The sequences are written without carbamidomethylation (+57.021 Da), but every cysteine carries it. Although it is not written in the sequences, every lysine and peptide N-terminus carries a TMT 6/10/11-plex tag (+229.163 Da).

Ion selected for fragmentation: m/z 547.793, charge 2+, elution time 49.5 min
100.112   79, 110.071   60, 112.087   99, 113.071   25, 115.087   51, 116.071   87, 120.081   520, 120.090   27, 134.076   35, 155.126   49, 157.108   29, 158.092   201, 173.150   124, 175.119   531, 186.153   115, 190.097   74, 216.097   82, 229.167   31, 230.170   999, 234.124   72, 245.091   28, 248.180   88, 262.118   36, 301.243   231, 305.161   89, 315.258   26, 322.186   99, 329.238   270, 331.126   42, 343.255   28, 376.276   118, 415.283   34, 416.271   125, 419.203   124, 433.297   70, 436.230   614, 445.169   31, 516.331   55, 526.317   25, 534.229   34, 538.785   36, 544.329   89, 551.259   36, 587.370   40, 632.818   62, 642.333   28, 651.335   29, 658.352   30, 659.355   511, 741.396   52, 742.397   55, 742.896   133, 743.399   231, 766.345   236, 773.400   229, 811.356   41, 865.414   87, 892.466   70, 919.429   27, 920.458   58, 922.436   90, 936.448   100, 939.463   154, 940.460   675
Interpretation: VSQDNFR - 99%
Elemental formula: C44[13C]4H76N13[15N]O15 | Matched intensity: 65% | Precursor neutral mass: 1093.571 Da
Interpreted peaks: 175.119 = y1, 322.186 = y2, 436.230 = y3, 551.259 = y4, 766.345 = y6, 329.238 = b1, 416.271 = b2, 544.329 = b3, 659.355 = b4, 773.400 = b5, 920.458 = b6, 157.108 = y1-H2O, 158.092 = y1-NH3, 305.161 = y2-NH3, 419.203 = y3-NH3, 534.229 = y4-NH3, 526.317 = b3-H2O, 642.333 = b4-NH3, 301.243 = a1, 516.331 = a3, 892.466 = a6, 538.785 = parent-H2O^2, 216.097 = internal SQ, 234.124 = internal NF-CO, 262.118 = internal NF, 331.126 = internal SQD, 445.169 = internal SQDN, 112.087 = imm R-NH3, 120.081 = imm F, 230.170 = tag ion

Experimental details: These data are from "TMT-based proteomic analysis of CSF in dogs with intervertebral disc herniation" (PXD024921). The sample originates from Canis lupus familiaris. Experimental condition: material: cerebrospinal fluid; multiplexed groups: intervertebral disc herniation and healthy control, with pooled internal standard. Protein digestion was performed with trypsin. Acquired on Q Exactive Plus.